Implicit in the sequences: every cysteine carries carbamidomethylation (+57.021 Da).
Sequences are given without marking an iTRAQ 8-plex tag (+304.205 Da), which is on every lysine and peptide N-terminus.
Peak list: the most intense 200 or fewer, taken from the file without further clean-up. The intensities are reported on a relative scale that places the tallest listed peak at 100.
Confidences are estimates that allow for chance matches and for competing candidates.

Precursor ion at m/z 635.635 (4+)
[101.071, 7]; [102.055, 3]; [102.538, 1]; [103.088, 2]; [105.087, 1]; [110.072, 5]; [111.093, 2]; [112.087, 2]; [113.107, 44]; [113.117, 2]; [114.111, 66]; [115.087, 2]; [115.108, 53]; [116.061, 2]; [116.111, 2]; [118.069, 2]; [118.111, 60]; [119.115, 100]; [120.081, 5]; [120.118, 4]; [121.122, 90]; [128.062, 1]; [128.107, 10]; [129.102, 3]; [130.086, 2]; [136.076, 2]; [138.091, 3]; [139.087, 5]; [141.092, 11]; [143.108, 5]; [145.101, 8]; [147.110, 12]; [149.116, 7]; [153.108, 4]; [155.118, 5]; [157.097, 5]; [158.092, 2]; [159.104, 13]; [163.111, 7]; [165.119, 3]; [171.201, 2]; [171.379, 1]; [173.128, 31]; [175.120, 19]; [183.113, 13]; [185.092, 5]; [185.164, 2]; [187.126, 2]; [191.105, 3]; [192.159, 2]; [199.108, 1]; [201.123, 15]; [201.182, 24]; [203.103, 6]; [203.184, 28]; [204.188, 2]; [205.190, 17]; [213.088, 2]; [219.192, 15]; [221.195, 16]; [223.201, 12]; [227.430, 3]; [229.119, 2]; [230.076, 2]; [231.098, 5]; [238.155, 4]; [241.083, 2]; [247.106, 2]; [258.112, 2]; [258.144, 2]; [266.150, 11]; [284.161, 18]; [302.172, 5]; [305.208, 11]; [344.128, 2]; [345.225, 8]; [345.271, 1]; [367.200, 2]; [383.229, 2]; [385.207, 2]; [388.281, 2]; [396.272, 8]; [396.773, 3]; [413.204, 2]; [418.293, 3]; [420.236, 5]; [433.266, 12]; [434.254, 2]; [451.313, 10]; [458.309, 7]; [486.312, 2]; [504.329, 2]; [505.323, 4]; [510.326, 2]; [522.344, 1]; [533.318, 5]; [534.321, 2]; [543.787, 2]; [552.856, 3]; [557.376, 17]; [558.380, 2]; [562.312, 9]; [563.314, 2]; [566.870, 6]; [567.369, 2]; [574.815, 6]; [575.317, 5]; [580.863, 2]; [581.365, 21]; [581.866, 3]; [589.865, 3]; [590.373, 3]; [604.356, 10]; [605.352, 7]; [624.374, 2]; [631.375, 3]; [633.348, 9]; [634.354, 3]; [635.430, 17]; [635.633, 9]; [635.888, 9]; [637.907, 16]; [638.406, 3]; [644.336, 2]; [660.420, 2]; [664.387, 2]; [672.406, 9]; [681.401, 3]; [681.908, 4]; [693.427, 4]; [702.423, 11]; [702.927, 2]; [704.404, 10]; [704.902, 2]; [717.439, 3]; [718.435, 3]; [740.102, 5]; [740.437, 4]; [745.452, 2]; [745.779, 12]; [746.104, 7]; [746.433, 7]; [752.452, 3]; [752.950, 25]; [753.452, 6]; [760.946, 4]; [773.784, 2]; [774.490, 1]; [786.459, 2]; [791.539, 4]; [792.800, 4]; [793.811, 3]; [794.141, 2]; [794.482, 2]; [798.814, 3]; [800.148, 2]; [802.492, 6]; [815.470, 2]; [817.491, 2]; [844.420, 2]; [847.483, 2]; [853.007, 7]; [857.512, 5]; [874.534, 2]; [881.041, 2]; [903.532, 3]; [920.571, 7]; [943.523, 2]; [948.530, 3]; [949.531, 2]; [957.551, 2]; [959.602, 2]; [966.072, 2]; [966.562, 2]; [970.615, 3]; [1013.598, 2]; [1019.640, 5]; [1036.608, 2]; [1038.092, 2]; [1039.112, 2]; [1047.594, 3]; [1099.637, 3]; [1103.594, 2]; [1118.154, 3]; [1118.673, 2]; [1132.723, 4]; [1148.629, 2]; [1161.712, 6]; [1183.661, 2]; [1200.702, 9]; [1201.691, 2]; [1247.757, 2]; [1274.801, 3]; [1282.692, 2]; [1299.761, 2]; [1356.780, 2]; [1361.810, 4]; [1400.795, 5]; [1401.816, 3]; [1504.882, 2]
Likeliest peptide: QEALKNDLVEALKR, 0.99
Modified residues: only the fixed ones
Elemental formula: C91[13C]21H195N30[15N]3O32
Calculated monoisotopic mass: 2538.5261 Da
Share of listed intensity explained: 45%
Bond coverage: 10 of 13
From protein: F-actin-capping protein subunit beta (A0A8C2Y0Z4)
Location: 255-268
Species: Capra hircus
What each peak is: 119.115 (reporter), 121.122 (reporter), 114.111 (reporter), 118.111 (reporter), 115.108 (reporter), 113.107 (reporter), 581.365 (b5-NH3^2), 175.120 (y1), 433.266 (b1), 704.404 (b7^2), 672.406 (y9-H2O^2), 635.888 (prec^4 13C), 633.348 (b3), 562.312 (b2), 635.633 (prec^4), 396.272 (y4^2), 101.071 (Imm-Q), 920.571 (y5), 1161.712 (b5-NH3), 566.870 (y7^2), 1019.640 (y6), 120.118 (reporter), 681.908 (y9^2 13C), 791.539 (y4), 760.946 (b8^2), 1361.810 (y9), 1132.723 (y7), 102.055 (Imm-E), 681.401 (y9^2), 634.354 (b3 13C), 581.866 (b5-NH3^2 13C), 631.375 (prec-NH3^4), 396.773 (y4^2 13C), 589.865 (b5^2), 113.117 (reporter), 704.902 (b7^2 13C), 624.374 (y8^2), 510.326 (y6^2), 158.092 (y1-NH3), 567.369 (y7^2 13C), 112.087 (Imm-R-NH3), 580.863 (b5-H2O^2), 116.111 (reporter), 1247.757 (y8), 563.314 (b2 13C)

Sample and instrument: Sampled organism(s): Capra hircus. Sample details: strain: Anhui white goat; material: ovary; itraq mix: prepubertal and pubertal ovaries. Peptides were generated by digestion with trypsin. The mass spectrometer was Q Exactive HF.